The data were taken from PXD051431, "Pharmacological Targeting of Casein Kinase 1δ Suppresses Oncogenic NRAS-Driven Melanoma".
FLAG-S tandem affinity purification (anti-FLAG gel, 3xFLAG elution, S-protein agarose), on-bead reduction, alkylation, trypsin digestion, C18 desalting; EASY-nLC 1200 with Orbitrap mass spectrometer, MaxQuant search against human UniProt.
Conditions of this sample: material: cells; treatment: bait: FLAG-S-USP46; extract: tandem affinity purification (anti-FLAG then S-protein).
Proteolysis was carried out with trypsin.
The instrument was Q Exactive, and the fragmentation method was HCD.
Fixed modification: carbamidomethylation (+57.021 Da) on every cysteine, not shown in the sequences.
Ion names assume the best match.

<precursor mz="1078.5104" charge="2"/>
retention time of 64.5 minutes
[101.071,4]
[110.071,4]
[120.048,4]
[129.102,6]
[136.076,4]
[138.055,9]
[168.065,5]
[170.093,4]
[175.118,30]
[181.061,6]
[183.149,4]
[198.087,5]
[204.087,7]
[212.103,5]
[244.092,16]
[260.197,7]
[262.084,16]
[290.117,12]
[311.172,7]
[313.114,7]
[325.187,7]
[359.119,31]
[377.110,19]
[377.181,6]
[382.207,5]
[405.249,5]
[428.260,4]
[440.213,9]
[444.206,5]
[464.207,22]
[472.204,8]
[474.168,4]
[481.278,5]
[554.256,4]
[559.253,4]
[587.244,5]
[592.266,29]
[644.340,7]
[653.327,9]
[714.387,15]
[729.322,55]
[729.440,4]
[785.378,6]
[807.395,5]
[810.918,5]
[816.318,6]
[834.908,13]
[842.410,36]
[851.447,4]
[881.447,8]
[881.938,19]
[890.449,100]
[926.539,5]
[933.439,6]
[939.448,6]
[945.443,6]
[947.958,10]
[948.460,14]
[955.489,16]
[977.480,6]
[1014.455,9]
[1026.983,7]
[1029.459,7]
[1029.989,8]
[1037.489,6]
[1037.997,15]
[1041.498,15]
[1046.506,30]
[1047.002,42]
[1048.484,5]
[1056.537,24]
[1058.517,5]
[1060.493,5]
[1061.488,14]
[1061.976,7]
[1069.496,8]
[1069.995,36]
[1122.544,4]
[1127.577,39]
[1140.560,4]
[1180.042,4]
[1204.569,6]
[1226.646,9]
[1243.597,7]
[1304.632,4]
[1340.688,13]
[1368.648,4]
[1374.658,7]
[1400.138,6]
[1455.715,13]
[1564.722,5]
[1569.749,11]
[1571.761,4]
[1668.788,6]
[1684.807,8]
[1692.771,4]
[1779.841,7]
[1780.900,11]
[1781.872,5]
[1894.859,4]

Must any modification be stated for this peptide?
Reportable modification: yes; oxidation on M2.

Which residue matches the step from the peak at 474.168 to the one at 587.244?
They sit 113.076 apart, and that matches leucine or isoleucine (L/I) (residue mass 113.084).

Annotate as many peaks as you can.
175.118 y1 +R | 377.181 y3 +SD | 464.207 y4 +S | 592.266 y5 +Q | 729.322 y6 +H | 842.410 y7 +L | 955.489 y8 +L | 1056.537 y9 +T | 1127.577 y10 +A | 1226.646 y11 +V | 1340.688 y12 +N | 1455.715 y13 +D | 1569.749 y14 +N | 785.378 y14++ | 890.449 y16++ +PL | 947.958 y17++ +D | 262.084 b2 +NM(+15.99) | 377.110 b3 +D | 474.168 b4 +P | 587.244 b5 +L | 816.318 b7 +ND | 1564.722 b14 | 1692.771 b15 +Q | 1779.841 b16 +S | 881.447 y16-H2O++ | 881.938 y16-NH3++ | 939.448 y17-NH3++ | 198.087 b2-CH4SO | 313.114 b3-CH4SO | 559.253 a5 | 1046.506 prec-CH4SO++ | 1069.496 prec-H2O++ | 1069.995 prec-NH3++ | 325.187 int. PLN | 440.213 int. DPLN | 554.256 int. PLNDN | 653.327 int. PLNDNV | 101.071 imm Q | 110.071 imm H | 948.460 y17++ isotope | 1047.002 prec-CH4SO++ isotope

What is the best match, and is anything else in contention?
NM(+15.99)DPLNDNVATLLHQSSDR
Confidence: 99%

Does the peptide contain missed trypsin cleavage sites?
Count: 0.

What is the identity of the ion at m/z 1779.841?
The peak at m/z 1779.841 is assigned to b16, which represents the first 16 residues (NMDPLNDNVATLLHQS), charge 1+.

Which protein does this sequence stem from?
Myosin-10 (MYH10, P35580), residues 595 to 613.

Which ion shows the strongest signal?
It is y16++ at m/z 890.449: the last 16 residues (PLNDNVATLLHQSSDR), charge 2+.